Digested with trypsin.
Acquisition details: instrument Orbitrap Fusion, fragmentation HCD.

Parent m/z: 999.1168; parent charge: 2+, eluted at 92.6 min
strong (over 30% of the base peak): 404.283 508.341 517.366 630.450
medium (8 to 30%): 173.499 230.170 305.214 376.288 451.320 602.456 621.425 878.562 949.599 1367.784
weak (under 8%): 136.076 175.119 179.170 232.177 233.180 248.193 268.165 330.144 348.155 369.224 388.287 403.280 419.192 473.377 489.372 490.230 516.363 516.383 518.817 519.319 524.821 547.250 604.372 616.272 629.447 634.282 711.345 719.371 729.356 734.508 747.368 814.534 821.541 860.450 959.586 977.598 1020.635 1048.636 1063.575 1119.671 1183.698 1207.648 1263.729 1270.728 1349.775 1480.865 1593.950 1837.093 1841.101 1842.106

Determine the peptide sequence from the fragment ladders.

Neutral mass 1996.219 Da (precursor m/z 999.1168, 2+).

Start at 19.018 (water plus a proton) and follow the y series from the C-terminus:
y1 451.320: +432.302 = K(+304.21)
y2 508.341: +57.021 = G
y3 621.425: +113.084 = L/I
y4 734.508: +113.083 = L/I
y5 821.541: +87.033 = S
y6 878.562: +57.021 = G
y7 949.599: +71.037 = A
y8 1020.635: +71.036 = A
y9 1183.698: +163.063 = Y
y10 1270.728: +87.030 = S
y11 1367.784: +97.056 = P
y12 1480.865: +113.081 = L/I
y13 1593.950: +113.085 = L/I
End of the y ladder to MH+: 403.28 = V with the terminal +304.21

b fragments, read from the N-terminus, starting with one proton (1.007):
b1 404.283: +403.276 = V with the terminal +304.21
b2 517.366: +113.083 = L/I
b3 630.450: +113.084 = L/I
b5 814.534: +184.084 = tentatively P + S, order unknown
b6 977.598: +163.064 = Y
b7 1048.636: +71.038 = A
b8 1119.671: +71.035 = A
b10 1263.729: +144.058 = tentatively G + S, order unknown

Matched peptide: [+304.2071]-VLIPSYAAGSIIGK[+304.2071]. Calculated mass: 1996.222 Da. These steps cannot tell L from I.

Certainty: 99%
Assignments: 451.320 is y(1), 508.341 is y(2), 621.425 is y(3), 734.508 is y(4), 821.541 is y(5), 878.562 is y(6), 949.599 is y(7), 1020.635 is y(8), 1183.698 is y(9), 1270.728 is y(10), 1367.784 is y(11), 1480.865 is y(12), 1593.950 is y(13), 404.283 is b(1), 517.366 is b(2), 630.450 is b(3), 814.534 is b(5), 977.598 is b(6), 1048.636 is b(7), 1119.671 is b(8), 1263.729 is b(10), 1349.775 is y(11)-H2O, 959.586 is b(6)-H2O, 376.288 is a(1), 489.372 is a(2), 602.456 is a(3), 330.144 is PSY-H2O internal, 348.155 is PSY internal, 419.192 is PSYA internal, 490.230 is PSYAA internal, 547.250 is PSYAAG internal, 136.076 is Imm-Y, 305.214 is cleaved tag